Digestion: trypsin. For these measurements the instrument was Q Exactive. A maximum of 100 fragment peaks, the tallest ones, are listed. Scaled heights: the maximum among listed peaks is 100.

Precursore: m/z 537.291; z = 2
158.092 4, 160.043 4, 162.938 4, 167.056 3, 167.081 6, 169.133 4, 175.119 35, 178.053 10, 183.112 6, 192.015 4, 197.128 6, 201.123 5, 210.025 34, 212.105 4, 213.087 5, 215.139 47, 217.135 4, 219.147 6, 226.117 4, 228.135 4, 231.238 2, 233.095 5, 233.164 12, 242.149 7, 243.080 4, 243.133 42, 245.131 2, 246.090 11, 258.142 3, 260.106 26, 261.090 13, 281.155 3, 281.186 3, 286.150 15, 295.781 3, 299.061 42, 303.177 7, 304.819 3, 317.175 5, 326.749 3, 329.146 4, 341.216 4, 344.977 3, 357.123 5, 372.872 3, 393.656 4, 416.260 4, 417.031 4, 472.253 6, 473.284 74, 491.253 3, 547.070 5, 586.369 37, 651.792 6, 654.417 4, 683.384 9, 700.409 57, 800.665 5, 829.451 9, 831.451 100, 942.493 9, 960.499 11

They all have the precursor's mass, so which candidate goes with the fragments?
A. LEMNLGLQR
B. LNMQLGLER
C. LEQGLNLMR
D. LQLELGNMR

The answer is A. Tally of matched b and y ions: 9 for A, 3 for B, 4 for C and 3 for D.

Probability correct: 0.99
Interpreted peaks: 158.092 -> y1-NH3, 175.119 -> y1, 215.139 -> a2, 228.135 -> internal-NL, 233.095 -> internal-EM-CO, 242.149 -> internal-LQ, 243.080 -> internal-EM-H2O, 243.133 -> b2, 246.090 -> internal-MN, 261.090 -> internal-EM, 286.150 -> y2-NH3, 303.177 -> y2, 416.260 -> y3, 473.284 -> y4, 586.369 -> y5, 683.384 -> y6-NH3, 700.409 -> y6, 831.451 -> y7, 960.499 -> y8